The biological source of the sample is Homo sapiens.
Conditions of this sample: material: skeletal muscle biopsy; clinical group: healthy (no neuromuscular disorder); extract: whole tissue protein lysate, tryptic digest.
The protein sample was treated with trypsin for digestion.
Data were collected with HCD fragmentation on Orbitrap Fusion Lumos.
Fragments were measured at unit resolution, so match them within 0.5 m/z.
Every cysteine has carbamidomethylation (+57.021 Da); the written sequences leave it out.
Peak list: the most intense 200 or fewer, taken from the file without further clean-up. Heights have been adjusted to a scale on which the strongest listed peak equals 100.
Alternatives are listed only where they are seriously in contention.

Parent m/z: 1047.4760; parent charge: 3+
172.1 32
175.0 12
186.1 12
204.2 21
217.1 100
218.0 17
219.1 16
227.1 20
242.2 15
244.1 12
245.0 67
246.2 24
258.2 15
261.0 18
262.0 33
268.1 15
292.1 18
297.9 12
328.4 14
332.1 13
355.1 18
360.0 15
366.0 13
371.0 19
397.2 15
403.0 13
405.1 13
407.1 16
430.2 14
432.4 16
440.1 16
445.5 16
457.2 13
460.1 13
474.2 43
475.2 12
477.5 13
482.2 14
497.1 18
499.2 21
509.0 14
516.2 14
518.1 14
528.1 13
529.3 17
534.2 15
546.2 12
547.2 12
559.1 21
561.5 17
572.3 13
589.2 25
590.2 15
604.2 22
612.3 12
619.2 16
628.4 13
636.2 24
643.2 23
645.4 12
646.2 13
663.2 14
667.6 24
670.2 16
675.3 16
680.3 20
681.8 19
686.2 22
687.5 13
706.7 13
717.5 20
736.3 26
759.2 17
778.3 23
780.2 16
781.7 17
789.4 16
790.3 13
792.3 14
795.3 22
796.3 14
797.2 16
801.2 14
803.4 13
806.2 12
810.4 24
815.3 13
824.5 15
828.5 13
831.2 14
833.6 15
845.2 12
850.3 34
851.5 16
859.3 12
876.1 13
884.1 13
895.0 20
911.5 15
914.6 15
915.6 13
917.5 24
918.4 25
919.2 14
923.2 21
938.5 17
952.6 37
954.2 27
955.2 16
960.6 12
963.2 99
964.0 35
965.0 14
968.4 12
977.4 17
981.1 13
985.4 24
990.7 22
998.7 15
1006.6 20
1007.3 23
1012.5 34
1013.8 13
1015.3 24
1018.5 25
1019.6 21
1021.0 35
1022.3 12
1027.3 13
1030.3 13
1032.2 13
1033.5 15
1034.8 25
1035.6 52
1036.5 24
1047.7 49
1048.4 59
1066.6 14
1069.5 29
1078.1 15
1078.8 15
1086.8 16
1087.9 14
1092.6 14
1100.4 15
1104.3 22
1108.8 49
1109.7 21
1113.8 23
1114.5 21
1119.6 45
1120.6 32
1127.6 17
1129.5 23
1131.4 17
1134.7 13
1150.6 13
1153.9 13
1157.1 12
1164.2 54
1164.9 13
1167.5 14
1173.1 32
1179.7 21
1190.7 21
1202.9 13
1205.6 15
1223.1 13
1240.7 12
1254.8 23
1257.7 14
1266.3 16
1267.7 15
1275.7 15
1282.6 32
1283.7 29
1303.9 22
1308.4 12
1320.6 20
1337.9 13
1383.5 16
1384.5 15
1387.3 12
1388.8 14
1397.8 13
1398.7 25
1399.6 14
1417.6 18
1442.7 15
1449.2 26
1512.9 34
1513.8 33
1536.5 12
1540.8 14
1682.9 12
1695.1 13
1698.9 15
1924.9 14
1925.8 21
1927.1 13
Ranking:
- MIMSGNYQFGSPEWDDYSDTVKDLVSR | near certain, 99%
Formula: C137H202N34O47S2 | Calculated monoisotopic mass: 3139.3903 Da | Precursor mass error: +5.0 ppm | Intensity explained: 23% | Backbone bonds with an ion: 18 of 26 | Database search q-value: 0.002 | Measured neutral mass: 3139.406 Da | Order not shown by the fragments: M1-I2, M3-Y7, S18-D19, T20-V21, L24-V25
Peak identities: 175.0 is y1, 217.1 is a2, 227.1 is b2-H2O, 245.0 is b2, 262.0 is y2, 474.2 is y4, 475.2 is y4 isotope, 589.2 is y5, 717.5 is y6, 797.2 is b7, 850.3 is y14 2+, 914.6 is y15 2+, 917.5 is y8, 963.2 is y16 2+, 1006.6 is y17 2+, 1034.8 is y18 2+, 1108.8 is y19 2+, 1119.6 is y10, 1120.6 is y10 isotope, 1129.5 is b10, 1282.6 is y11, 1283.7 is y11 isotope, 1397.8 is y12, 1442.7 is b13, 1512.9 is y13, 1513.8 is y13 isotope, 1698.9 is y14, 1924.9 is y16, 1925.8 is y16 isotope